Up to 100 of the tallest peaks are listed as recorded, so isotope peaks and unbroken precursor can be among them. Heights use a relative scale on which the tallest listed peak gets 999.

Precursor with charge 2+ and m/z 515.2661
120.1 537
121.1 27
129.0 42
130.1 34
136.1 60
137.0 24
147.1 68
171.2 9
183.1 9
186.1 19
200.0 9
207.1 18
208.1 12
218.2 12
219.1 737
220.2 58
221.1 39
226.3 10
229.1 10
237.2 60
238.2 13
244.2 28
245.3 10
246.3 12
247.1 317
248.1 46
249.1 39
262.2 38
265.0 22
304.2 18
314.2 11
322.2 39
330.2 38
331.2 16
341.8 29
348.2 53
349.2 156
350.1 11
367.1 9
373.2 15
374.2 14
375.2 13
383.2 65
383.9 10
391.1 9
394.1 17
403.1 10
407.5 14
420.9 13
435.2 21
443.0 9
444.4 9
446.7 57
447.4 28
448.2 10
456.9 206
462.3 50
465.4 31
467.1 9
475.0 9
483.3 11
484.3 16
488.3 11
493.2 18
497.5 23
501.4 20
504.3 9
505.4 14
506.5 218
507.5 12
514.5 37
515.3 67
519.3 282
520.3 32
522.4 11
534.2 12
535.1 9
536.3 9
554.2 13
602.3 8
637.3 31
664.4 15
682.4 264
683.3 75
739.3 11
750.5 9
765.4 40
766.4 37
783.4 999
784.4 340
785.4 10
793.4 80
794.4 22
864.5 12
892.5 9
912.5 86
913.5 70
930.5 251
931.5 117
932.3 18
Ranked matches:
  VFTYGLSDK 0.99
Formula: C48H72N10O15 | Theoretical neutral mass: 1028.5179 Da | Intensity explained: 76% | Backbone bonds with an ion: 8 of 8 | Species: Ruminiclostridium cellulolyticum | Neutral mass: 1028.518 Da
Annotated peaks: 120.1 = imm. F, 136.1 = imm. Y, 147.1 = y(1), 219.1 = a(2), 244.2 = y(2)-18, 247.1 = b(2), 262.2 = y(2), 330.2 = b(3)-18, 341.8 = y(6)(2+), 348.2 = b(3), 349.2 = y(3), 350.1 = y(3) isotope, 456.9 = y(8)-18(2+), 462.3 = y(4), 506.5 = prec-18(2+), 519.3 = y(5), 520.3 = y(5) isotope, 682.4 = y(6), 683.3 = y(6) isotope, 765.4 = y(7)-18, 783.4 = y(7), 784.4 = y(7) isotope, 912.5 = y(8)-18, 930.5 = y(8), 931.5 = y(8) isotope

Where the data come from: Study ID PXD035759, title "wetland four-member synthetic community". A four-species synthetic wetland community (cellulolytic fermenter, sulfate reducer, hydrogenotrophic and acetoclastic methanogens) was grown on cellulose for 7 days, with or without daily sulfate addition, to study cross-feeding and the response to sulfate intrusion. Sample conditions: organism: Ruminiclostridium cellulolyticum + Desulfovibrio vulgaris + Methanospirillum hungatei + Methanosaeta concilii; strain: H10 + Hildenborough + JF-1 + GP6; material: cells (quad-culture cell pellet); medium: modified VM medium with 10 g/L cellulose. Proteins were cut into peptides with trypsin. Recorded with HCD fragmentation (instrument: LTQ Orbitrap Elite). Fragment masses are of low resolution, good to about 0.5 m/z.